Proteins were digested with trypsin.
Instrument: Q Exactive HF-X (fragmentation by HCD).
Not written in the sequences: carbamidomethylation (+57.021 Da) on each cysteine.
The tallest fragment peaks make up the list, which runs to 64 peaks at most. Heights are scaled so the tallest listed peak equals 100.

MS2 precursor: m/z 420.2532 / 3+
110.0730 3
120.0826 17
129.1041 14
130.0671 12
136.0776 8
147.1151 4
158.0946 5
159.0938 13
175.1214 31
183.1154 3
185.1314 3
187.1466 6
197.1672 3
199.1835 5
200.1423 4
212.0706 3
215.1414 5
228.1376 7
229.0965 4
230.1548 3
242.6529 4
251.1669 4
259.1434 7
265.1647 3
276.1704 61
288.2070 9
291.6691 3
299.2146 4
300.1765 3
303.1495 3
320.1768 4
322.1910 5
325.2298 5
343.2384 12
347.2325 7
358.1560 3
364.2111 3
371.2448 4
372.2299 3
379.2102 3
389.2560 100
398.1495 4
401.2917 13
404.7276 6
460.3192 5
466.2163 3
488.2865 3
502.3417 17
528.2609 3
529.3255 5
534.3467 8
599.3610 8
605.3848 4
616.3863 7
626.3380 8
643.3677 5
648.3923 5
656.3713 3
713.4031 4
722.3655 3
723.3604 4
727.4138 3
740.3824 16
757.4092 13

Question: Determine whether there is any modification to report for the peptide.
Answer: Modifications to report: none.

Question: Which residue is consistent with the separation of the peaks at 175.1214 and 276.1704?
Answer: The gap amounts to 101.0490; the matching residue is threonine (T) at residue mass 101.0477.

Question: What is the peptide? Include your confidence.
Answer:
#1 KTLWNNLLTR: 99%

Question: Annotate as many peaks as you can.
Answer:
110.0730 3 none
120.0826 17 none
129.1041 14 none
130.0671 12 none
136.0776 8 none
147.1151 4 none
158.0946 5 y1-NH3
159.0938 13 immonium W
175.1214 31 y1
183.1154 3 none
185.1314 3 none
187.1466 6 int. TL-CO
197.1672 3 none
199.1835 5 none
200.1423 4 int. NL-CO
212.0706 3 none
215.1414 5 int. TL
228.1376 7 int. NL
229.0965 4 int. NN
230.1548 3 b2
242.6529 4 none
251.1669 4 none
259.1434 7 y2-NH3
265.1647 3 b4^2
276.1704 61 y2
288.2070 9 none
291.6691 3 none
299.2146 4 none
300.1765 3 int. LW
303.1495 3 none
320.1768 4 none
322.1910 5 none
325.2298 5 b3-H2O
343.2384 12 b3
347.2325 7 none
358.1560 3 none
364.2111 3 none
371.2448 4 y3-H2O
372.2299 3 y3-NH3
379.2102 3 b6^2
389.2560 100 y3
398.1495 4 none
401.2917 13 none
404.7276 6 none
460.3192 5 none
466.2163 3 none
488.2865 3 none
502.3417 17 y4
528.2609 3 none
529.3255 5 b4
534.3467 8 none
599.3610 8 y5-NH3
605.3848 4 none
616.3863 7 y5
626.3380 8 b5-NH3
643.3677 5 b5
648.3923 5 none
656.3713 3 none
713.4031 4 y6-NH3
722.3655 3 none
723.3604 4 none
727.4138 3 none
740.3824 16 b6-NH3
757.4092 13 b6
Further peaks fit a co-eluting peptide: YGHLGEGFLLR (3+), giving y2 at 288.2070; b3 at 358.1560; y3 at 401.2917; b5 at 528.2609; y5 at 605.3848